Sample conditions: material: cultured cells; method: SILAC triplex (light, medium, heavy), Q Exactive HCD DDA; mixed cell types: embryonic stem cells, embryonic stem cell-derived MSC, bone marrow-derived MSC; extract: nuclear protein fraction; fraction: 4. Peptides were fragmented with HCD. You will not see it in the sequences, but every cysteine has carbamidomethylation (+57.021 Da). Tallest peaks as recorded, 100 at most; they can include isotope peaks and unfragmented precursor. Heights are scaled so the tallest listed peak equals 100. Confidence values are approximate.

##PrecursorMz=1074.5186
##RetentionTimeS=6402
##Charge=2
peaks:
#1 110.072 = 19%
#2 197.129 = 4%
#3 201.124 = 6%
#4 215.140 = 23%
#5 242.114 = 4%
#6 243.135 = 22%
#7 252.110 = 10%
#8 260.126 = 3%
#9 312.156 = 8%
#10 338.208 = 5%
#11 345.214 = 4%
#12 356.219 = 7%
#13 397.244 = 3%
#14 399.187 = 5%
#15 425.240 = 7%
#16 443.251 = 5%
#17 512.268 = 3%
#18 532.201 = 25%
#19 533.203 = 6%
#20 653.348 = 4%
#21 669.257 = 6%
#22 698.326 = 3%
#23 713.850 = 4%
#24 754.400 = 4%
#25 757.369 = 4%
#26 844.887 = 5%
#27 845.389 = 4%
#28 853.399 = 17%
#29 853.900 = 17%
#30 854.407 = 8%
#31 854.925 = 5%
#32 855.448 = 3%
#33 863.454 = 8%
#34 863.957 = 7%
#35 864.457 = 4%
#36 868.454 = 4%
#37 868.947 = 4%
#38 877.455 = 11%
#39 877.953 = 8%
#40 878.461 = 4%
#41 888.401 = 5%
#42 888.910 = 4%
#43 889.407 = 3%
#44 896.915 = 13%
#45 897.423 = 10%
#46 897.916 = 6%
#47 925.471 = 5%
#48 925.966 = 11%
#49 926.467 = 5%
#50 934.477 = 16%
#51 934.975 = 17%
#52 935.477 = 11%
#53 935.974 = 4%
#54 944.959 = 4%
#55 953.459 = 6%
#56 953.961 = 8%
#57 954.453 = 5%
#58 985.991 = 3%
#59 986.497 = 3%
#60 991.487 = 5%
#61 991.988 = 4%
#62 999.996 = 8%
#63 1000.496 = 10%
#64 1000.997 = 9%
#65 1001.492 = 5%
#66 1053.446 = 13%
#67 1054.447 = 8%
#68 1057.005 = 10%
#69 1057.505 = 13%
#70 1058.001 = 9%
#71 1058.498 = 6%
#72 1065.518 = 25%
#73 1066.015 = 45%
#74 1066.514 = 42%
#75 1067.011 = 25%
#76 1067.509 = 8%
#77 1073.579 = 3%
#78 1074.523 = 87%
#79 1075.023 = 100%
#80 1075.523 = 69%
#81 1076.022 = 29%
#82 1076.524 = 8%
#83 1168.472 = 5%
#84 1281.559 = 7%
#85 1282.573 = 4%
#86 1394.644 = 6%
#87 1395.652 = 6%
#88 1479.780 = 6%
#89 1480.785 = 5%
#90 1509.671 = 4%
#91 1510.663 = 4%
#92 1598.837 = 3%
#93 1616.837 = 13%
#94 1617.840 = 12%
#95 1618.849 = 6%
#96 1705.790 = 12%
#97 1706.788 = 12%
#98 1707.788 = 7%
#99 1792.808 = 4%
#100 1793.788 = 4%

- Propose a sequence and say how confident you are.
  EILSPVDIIDRNNHHNMM
How sure: 99%

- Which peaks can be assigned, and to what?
  imm. H = 110.072, int PV = 197.129, int LS = 201.124, a2 = 215.140, b2 = 243.135, int NH = 252.110, int PVD = 312.156, b3-H2O = 338.208, b3 = 356.219, int LSPV = 397.244, int SPVD = 399.187, b4-H2O = 425.240, b4 = 443.251, y4 = 532.201, y4 M+1 = 533.203, int PVDIID = 653.348, y5 = 669.257, b7 = 754.400, y14-NH3(2+) = 844.887, y14-NH3(2+) M+1 = 845.389, y14(2+) = 853.399, y14(2+) M+1 = 853.900, y14(2+) M+2 = 854.407, b15-H2O(2+) = 868.454, b15(2+) = 877.455, b15(2+) M+1 = 877.953, b15(2+) M+2 = 878.461, y15-NH3(2+) = 888.401, y15-NH3(2+) M+1 = 888.910, y15-NH3(2+) M+2 = 889.407, y15(2+) = 896.915, y15(2+) M+1 = 897.423, b16-H2O(2+) = 925.471, b16-NH3(2+) = 925.966, b16-NH3(2+) M+1 = 926.467, b16(2+) = 934.477, b16(2+) M+1 = 934.975, b16(2+) M+2 = 935.477, b16(2+) M+3 = 935.974, y16(2+) = 953.459, y16(2+) M+1 = 953.961, b17-NH3(2+) = 991.487, b17-NH3(2+) M+1 = 991.988, b17(2+) = 999.996, b17(2+) M+1 = 1000.496, b17(2+) M+2 = 1000.997, b17(2+) M+3 = 1001.492, y8 = 1053.446, y8 M+1 = 1054.447, p-H2O(2+) = 1065.518, p-NH3(2+) = 1066.015, p-NH3(2+) M+1 = 1066.514, p-NH3(2+) M+2 = 1067.011, p-NH3(2+) M+3 = 1067.509, p(2+) = 1074.523, p(2+) M+1 = 1075.023, p(2+) M+2 = 1075.523, p(2+) M+3 = 1076.022, y9 = 1168.472, y10 = 1281.559, y10 M+1 = 1282.573, y11 = 1394.644, y11 M+1 = 1395.652, b13 = 1479.780, b13 M+1 = 1480.785, y12 = 1509.671, y12 M+1 = 1510.663, b14-H2O = 1598.837, b14 = 1616.837, b14 M+1 = 1617.840, b14 M+2 = 1618.849, y14 = 1705.790, y14 M+1 = 1706.788, y14 M+2 = 1707.788, y15 = 1792.808